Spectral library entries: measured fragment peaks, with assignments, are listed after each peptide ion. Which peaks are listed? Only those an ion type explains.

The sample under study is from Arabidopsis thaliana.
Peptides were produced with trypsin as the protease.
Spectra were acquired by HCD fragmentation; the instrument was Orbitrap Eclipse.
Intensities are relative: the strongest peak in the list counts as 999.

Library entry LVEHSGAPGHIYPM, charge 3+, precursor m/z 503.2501
  985.480 | 103 = b10
  848.423 | 179 = b9
  694.354 | 138 = b7
  631.319 | 164 = b12++
  623.323 | 40 = b6
  568.289 | 118 = PGHIY internal
  566.297 | 46 = b5
  549.788 | 328 = b11++
  493.246 | 999 = b10++
  410.176 | 71 = y3
  292.140 | 48 = PGH internal
  267.108 | 42 = EH internal
  247.110 | 712 = y2
  213.159 | 65 = b2
  185.164 | 123 = a2
  136.075 | 102 = immonium Y
  110.071 | 283 = immonium H
Estimated confidence: high